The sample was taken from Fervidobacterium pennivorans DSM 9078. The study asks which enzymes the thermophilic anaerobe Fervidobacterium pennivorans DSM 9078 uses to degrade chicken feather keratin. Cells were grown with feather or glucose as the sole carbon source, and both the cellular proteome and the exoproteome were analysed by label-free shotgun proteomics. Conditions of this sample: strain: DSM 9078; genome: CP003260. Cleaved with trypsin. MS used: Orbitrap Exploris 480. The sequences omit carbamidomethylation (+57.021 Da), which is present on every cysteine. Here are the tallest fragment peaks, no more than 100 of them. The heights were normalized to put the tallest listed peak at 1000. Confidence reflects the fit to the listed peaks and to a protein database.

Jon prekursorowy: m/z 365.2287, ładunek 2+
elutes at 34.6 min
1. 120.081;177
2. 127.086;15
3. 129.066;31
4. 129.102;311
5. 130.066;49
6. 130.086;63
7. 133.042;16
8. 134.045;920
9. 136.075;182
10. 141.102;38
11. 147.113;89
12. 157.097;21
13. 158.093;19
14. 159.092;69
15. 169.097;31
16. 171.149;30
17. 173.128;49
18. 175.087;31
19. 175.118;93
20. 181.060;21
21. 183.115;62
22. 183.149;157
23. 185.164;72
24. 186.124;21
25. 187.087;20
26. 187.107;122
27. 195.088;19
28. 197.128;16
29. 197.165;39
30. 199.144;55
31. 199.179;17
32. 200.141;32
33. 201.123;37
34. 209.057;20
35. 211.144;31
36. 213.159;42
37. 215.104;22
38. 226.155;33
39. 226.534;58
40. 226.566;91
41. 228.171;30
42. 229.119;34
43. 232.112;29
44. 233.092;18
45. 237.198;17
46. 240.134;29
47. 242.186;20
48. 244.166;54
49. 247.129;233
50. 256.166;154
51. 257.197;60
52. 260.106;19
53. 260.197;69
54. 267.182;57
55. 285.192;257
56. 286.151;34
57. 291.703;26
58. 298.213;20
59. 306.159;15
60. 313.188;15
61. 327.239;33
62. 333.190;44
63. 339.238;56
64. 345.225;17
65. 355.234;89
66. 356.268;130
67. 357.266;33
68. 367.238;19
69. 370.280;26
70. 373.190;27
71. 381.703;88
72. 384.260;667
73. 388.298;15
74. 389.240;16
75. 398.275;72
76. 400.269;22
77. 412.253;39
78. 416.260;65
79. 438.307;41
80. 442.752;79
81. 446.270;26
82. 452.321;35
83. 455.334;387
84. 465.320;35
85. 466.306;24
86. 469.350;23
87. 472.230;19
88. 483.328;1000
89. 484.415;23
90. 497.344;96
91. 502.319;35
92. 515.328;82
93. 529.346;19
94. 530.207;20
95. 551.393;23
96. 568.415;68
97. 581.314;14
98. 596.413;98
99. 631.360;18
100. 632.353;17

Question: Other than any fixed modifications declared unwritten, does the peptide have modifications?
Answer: Negative.

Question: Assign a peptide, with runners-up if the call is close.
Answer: KGVVVLD
Chance of being right: 95%

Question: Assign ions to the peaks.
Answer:
GV-CO internal: 129.102
y1: 134.045
GV internal: 157.097
b2-NH3: 169.097
VV-CO internal: 171.149
VL-CO internal: 185.164
b2: 186.124
VV internal: 199.144
VL internal: 213.159
y2-H2O: 229.119
y2: 247.129
GVV internal: 256.166
a3: 257.197
b3-H2O: 267.182
b3: 285.192
VVV internal: 298.213
GVVV internal: 355.234
a4: 356.268
b4-NH3: 367.238
b4: 384.260
a5: 455.334
b5-H2O: 465.320
b5-NH3: 466.306
b5: 483.328
a6: 568.415
b6: 596.413

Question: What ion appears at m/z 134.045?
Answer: For m/z 134.045, the assignment is y1: the last residue (D), charge 1+.

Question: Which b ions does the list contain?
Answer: b2, b3, b4, b5 and b6.

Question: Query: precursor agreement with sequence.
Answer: The calculated m/z is 365.2289, so the error is -0.5 ppm.

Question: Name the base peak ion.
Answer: m/z: 483.328 | Ion: b5 | Description: the first 5 residues (KGVVV), charge 1+